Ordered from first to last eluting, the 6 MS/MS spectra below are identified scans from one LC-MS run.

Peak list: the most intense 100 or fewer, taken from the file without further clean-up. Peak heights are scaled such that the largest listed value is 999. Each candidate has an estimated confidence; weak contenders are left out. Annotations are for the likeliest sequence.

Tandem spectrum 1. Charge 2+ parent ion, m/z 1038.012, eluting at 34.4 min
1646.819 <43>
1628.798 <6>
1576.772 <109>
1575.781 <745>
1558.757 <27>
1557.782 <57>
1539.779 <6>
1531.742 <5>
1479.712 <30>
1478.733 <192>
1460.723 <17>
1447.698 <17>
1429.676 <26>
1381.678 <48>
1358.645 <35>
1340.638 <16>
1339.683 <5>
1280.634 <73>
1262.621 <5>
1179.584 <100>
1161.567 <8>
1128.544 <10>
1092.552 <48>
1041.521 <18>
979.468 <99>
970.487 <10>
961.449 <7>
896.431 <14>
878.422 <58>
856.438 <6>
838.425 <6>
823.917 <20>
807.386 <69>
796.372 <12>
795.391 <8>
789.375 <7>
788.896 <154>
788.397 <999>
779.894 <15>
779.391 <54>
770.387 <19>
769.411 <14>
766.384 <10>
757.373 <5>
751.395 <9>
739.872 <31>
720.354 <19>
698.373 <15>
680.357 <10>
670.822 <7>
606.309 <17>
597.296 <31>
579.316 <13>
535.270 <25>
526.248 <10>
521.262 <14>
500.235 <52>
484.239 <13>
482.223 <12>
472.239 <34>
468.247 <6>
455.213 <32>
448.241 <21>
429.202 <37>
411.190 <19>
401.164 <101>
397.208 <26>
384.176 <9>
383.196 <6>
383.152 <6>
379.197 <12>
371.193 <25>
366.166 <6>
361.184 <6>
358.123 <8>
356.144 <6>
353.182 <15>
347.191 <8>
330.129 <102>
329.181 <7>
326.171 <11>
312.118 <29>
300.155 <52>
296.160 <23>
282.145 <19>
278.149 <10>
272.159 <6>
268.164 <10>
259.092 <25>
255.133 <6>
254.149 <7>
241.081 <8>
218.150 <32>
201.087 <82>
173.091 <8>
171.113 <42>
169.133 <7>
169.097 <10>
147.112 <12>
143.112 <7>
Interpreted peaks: y1 = 147.112, int. AP = 169.097, b2 = 171.113, int. TA = 173.091, int. AE = 201.087, y2 = 218.150, int. EE-H2O = 241.081, int. EE = 259.092, a3 = 272.159, int. PPT-H2O = 278.149, b3-H2O = 282.145, int. PPT = 296.160, b3 = 300.155, int. AEE-H2O = 312.118, y3-H2O = 329.181, int. AEE = 330.129, y3 = 347.191, int. PPTT = 397.208, int. AEEA = 401.164, b4-H2O = 411.190, b4 = 429.202, y4 = 448.241, a5 = 472.239, b5-H2O = 482.223, int. PPTTS = 484.239, b5 = 500.235, y5 = 535.270, y6 = 606.309, y7 = 720.354, y15++ = 739.872, y16-H2O++ = 779.391, y16-H2O++ iso1 = 779.894, y16++ = 788.397, y16++ iso1 = 788.896, y8-H2O = 789.375, b8 = 795.391, y8 = 807.386, y17++ = 823.917, y9 = 878.422, b9 = 896.431, y10-H2O = 961.449, y10 = 979.468, y11 = 1092.552, y12-H2O = 1161.567, y12 = 1179.584, y13-H2O = 1262.621, y13 = 1280.634, y14 = 1381.678, y15-H2O = 1460.723, y15 = 1478.733, y16-H2O = 1557.782, y16-NH3 = 1558.757, y16 = 1575.781, y16 iso1 = 1576.772, y17-H2O = 1628.798, y17 = 1646.819
Assignment: VAEEAPPTTSLTASNASTEAK
Est. probability: 0.99
Alternatives: none in contention
Modifications: none | Elemental formula: C86H143N23O36 | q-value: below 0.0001 | Organism: Sordaria macrospora | Order taken from the database: V1-A2

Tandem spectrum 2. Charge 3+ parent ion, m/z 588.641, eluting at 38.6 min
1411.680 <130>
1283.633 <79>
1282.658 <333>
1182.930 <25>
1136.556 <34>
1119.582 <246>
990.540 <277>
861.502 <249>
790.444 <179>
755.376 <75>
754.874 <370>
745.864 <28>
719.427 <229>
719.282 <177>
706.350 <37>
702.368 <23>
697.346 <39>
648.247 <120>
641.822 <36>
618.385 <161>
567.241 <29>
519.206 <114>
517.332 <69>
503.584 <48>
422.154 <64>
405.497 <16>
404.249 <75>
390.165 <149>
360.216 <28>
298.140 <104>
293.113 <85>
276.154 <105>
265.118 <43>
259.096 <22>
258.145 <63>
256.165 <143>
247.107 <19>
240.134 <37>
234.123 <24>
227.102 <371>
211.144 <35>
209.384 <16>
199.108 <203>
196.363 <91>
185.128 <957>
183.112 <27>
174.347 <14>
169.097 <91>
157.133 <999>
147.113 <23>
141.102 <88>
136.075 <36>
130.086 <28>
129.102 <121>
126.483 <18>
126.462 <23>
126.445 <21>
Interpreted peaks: y1-H2O = 129.102, y1-NH3 = 130.086, imm Y = 136.075, int. AP-CO = 141.102, y1 = 147.113, a2 = 157.133, int. AP = 169.097, b2 = 185.128, int. PE-CO = 199.108, int. PE = 227.102, b3 = 256.165, y2-H2O = 258.145, int. EY-CO = 265.118, y2 = 276.154, int. EY = 293.113, int. APE = 298.140, y6++ = 360.216, int. PEY = 390.165, y3 = 404.249, int. EYE = 422.154, y13+++ = 503.584, y4 = 517.332, int. PEYE = 519.206, y5 = 618.385, y11++ = 641.822, int. PEYEE = 648.247, y12-H2O++ = 697.346, y12++ = 706.350, int. PEYEEA = 719.282, y6 = 719.427, y13-H2O++ = 745.864, y13++ = 754.874, y13++ iso1 = 755.376, y8 = 861.502, y9 = 990.540, y10 = 1119.582, y11 = 1282.658, y12 = 1411.680
Assignment: ALAPEYEEAATTLKEK
Est. probability: 0.99
Alternatives: none in contention
Modifications: none | Elemental formula: C78H126N18O28 | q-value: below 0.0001 | Organism: Sordaria macrospora | Order taken from the database: A1-L2

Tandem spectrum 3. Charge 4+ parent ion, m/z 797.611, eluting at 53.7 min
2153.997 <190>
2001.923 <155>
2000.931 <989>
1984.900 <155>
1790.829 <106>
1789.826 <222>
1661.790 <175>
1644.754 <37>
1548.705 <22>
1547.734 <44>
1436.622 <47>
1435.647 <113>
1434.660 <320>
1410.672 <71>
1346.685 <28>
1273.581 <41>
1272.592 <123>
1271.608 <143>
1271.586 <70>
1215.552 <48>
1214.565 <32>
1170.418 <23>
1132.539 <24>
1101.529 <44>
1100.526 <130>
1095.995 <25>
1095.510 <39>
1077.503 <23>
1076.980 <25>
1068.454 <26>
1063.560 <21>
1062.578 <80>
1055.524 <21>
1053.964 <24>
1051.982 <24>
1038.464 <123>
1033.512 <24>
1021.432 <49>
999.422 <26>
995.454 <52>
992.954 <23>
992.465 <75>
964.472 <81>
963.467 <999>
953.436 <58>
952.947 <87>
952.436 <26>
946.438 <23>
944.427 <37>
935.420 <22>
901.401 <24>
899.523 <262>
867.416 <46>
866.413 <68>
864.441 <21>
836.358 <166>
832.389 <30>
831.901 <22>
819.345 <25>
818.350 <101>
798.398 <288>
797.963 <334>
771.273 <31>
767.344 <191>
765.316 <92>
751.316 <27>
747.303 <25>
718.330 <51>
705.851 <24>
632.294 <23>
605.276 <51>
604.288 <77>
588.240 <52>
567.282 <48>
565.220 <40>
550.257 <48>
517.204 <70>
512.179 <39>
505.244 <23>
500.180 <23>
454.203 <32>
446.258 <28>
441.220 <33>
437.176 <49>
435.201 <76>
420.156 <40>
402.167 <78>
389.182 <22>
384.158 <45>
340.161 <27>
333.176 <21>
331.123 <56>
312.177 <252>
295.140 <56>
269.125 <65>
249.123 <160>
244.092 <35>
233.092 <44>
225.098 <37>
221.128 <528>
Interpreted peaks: a2 = 221.128, int. QD = 244.092, b2 = 249.123, int. PNG = 269.125, y2 = 312.177, int. SQD = 331.123, int. PNGA = 340.161, b3 = 435.201, y3 = 441.220, int. PNGAN = 454.203, int. WSQD = 517.204, y4 = 604.288, b6-H2O = 747.303, b6 = 765.316, y5 = 767.344, b7-H2O = 818.350, b7 = 836.358, y6 = 866.413, y6 iso1 = 867.416, y7-NH3 = 946.438, y16++ = 952.436, y7 = 963.467, y7 iso1 = 964.472, y17-NH3++ = 992.465, b8 = 999.422, y8 = 1100.526, y8 iso1 = 1101.529, y9 = 1214.565, y10 = 1271.586, y11 = 1434.660, y12 = 1547.734, y13-NH3 = 1644.754, y13 = 1661.790, y15 = 1789.826, y15 iso1 = 1790.829, y17 = 2000.931, y17 iso1 = 2001.923
Assignment: TFWSQDAYSTPNGANLYGNHPVYYEHR
Est. probability: 0.99
Alternatives: none in contention
Modifications: none | Elemental formula: C145H195N39O44 | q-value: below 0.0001 | Organism: Sordaria macrospora | Order taken from the database: T1-F2, S4-D6, S9-T10, G13-A14, H26-R27

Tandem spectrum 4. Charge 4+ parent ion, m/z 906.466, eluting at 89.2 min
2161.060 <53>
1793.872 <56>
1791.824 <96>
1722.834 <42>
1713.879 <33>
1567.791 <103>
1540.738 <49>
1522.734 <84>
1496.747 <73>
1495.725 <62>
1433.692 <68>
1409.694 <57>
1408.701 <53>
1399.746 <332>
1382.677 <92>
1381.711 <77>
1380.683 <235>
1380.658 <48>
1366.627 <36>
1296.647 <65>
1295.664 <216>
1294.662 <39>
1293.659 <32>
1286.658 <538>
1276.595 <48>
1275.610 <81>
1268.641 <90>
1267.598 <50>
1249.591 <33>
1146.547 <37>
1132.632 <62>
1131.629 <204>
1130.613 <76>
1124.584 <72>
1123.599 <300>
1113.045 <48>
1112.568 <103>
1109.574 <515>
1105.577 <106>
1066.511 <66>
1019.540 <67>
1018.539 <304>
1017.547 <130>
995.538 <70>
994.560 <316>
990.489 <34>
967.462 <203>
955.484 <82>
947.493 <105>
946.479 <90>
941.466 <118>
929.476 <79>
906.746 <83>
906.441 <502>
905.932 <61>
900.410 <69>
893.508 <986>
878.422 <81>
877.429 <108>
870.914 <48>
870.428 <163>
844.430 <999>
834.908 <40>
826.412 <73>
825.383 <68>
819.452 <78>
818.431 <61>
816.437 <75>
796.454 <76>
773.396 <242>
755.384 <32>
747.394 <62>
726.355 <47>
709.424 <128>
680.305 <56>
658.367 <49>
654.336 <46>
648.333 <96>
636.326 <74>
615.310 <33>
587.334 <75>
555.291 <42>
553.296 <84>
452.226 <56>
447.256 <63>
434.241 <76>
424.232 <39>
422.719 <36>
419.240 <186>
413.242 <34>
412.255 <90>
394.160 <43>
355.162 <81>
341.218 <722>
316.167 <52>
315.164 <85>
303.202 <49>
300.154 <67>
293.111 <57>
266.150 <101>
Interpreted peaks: int. APP = 266.150, int. YE = 293.111, int. SNI = 315.164, y3 = 341.218, int. PAAD = 355.162, int. YET = 394.160, y4 = 412.255, b4 = 419.240, b9++ = 422.719, y9++ = 447.256, int. PPAW = 452.226, y11-H2O++ = 553.296, b12++ = 555.291, b6 = 587.334, b13++ = 648.333, b7 = 658.367, y7 = 709.424, b15-H2O++ = 726.355, b8-H2O = 755.384, b8 = 773.396, y8 = 796.454, a9 = 816.437, b9-H2O = 826.412, b17++ = 834.908, b9 = 844.430, b18++ = 870.428, y9 = 893.508, b20-H2O++ = 946.479, b20++ = 955.484, b21-NH3++ = 990.489, y10 = 994.560, y11-H2O = 1105.577, b12 = 1109.574, b23++ = 1112.568, y11 = 1123.599, y12-H2O = 1268.641, y12 = 1286.658, b13 = 1295.664, b14 = 1382.677, y13 = 1399.746, b16-H2O = 1522.734, b16 = 1540.738, y16 = 1713.879, b18-NH3 = 1722.834, b19-NH3 = 1793.872
Assignment: HAPLPAADAPPAWSSAQAAVSNILYETPSPSLAPPK
Est. probability: 0.99
Alternatives: none in contention
Modifications: none | Elemental formula: C165H252N42O50 | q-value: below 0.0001 | Organism: Sordaria macrospora | Order taken from the database: H1-L4, P5-A6, P10-A12, S15-A16, A19-V20, S21-I23, P30-L32, P34-K36

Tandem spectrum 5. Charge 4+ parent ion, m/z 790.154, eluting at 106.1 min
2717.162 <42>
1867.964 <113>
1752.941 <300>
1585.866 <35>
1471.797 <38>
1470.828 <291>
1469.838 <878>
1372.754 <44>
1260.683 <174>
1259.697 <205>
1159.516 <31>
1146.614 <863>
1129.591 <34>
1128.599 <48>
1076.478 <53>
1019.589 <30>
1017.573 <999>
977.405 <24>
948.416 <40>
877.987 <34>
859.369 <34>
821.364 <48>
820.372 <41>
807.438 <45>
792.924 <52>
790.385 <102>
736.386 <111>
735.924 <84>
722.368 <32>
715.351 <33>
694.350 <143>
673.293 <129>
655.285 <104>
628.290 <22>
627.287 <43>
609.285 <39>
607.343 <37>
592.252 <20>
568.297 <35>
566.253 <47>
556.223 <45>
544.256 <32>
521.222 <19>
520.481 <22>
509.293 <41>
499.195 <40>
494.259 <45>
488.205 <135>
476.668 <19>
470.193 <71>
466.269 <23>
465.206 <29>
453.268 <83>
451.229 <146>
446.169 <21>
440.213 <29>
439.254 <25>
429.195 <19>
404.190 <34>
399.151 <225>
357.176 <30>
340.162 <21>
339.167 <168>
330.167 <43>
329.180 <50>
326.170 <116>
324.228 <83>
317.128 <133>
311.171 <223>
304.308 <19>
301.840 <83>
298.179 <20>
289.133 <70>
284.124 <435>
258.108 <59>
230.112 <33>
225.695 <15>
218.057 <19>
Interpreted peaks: int. C(+57.02)G = 218.057, a3 = 230.112, b3 = 258.108, int. DPA = 284.124, int. GVC(+57.02) = 317.128, int. PLI = 324.228, int. LDP = 326.170, a4 = 329.180, int. TLD = 330.167, b4-H2O = 339.167, b4 = 357.176, int. DPAD = 399.151, int. FGAQ = 404.190, int. DPLI = 439.254, y3 = 451.229, int. PLIE = 453.268, int. PADPL = 494.259, b5-H2O = 499.195, y8++ = 509.293, b6-H2O = 556.223, y4 = 566.253, int. PADPLI = 607.343, b7-H2O = 655.285, b7 = 673.293, y5 = 694.350, y13++ = 792.924, y6 = 807.438, b8 = 820.372, b9-H2O = 859.369, b10 = 948.416, y8 = 1017.573, b11 = 1076.478, y9-H2O = 1128.599, y9 = 1146.614, b12-H2O = 1159.516, y10 = 1259.697, y11 = 1372.754, y12 = 1469.838, y12 iso1 = 1470.828, y15 = 1752.941, y16 = 1867.964
Assignment: EAGVC(+57.02)GVFGAQTLDPADPLIEPLIKDFER
Est. probability: 0.99
Alternatives: none in contention
Modifications: carbamidomethylation on C5 | Elemental formula: C141H221N35O45S | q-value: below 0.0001 | Organism: Sordaria macrospora | Order taken from the database: E1-G3, C5-V7, G9-A10, T12-L13, P15-A16, P22-L23, F27-R29

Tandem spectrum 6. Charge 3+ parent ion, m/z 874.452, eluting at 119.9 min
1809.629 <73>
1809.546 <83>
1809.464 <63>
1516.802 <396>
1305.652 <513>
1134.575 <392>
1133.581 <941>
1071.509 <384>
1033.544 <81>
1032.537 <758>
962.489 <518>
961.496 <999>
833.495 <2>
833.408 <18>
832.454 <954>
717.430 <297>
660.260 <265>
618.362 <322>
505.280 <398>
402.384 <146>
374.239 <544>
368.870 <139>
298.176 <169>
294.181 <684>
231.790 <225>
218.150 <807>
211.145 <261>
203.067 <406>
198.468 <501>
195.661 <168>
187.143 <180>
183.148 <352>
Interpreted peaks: int. LP-CO = 183.148, b2 = 203.067, int. LP = 211.145, y2 = 218.150, y4 = 374.239, y5 = 505.280, y6 = 618.362, b6-H2O = 660.260, y7 = 717.430, y8 = 832.454, y9 = 961.496, y10 = 1032.537, y10 iso1 = 1033.544, y11 = 1133.581, y11 iso1 = 1134.575, y13 = 1305.652
Assignment: SDSTWTTLTLPLTATAEDVIMGVAK
Est. probability: 0.90
Alternatives: none in contention
Modifications: none | Elemental formula: C115H189N27O40S | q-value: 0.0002 | Organism: Sordaria macrospora | Order taken from the database: S1-D2, S3-L12, T13-A14, G22-V23, A24-K25

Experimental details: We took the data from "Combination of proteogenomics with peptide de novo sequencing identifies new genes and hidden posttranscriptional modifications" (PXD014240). Species sampled: Sordaria macrospora. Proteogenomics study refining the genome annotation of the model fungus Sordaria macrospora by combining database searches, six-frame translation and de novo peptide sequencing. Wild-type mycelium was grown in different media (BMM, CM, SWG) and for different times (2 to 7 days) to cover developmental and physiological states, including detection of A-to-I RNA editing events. Sample details: strain: R19027 (wild type); genotype: wild type; genome: PRJNA391581; material: mycelium; time: 7 days; medium: BMM liquid medium; method: trypsin digestion, pH 8. Protein digestion was performed with trypsin.